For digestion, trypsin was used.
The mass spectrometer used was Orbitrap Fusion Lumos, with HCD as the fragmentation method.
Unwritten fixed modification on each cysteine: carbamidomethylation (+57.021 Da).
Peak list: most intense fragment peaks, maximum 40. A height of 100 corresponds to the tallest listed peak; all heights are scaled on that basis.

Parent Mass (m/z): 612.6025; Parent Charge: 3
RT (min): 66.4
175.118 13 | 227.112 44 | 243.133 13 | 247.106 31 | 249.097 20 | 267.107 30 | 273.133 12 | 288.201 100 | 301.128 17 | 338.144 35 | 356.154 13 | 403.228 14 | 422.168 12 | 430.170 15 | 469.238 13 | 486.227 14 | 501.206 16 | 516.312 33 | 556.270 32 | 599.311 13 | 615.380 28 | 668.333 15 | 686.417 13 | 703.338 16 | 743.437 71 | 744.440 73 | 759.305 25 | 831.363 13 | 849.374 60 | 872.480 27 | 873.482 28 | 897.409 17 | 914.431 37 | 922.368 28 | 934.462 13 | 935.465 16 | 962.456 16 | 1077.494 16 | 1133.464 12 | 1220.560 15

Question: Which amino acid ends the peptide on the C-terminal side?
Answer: It is alanine (A).

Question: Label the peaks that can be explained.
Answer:
227.11,y2 +HA
356.15,y3 +E
469.24,y4 +L
556.27,y5 +S
703.34,y6 +F
914.43,y8 +PN
1077.49,y9 +Y
422.17,b3 +(-17.03)-QYF
759.31,b6 +AEH
922.37,b7 +Y
1133.46,b9 +PN
338.14,y3-H2O
897.41,y8-NH3
501.21,b8-H2O²⁺
247.11,a2
430.17,internal-EHY

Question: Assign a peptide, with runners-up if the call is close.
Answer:
1. (-17.03)-QYFAEHYPNFSLEHA | firm

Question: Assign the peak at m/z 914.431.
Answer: The peak at m/z 914.431 comes from y8, that is, the last 8 residues (PNFSLEHA), charge 1+.

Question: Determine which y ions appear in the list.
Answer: y2, y3, y4, y5, y6, y8 and y9.

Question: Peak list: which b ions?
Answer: b3, b6, b7 and b9.

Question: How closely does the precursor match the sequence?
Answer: The error is -5.1 ppm relative to the theoretical m/z of 612.6056.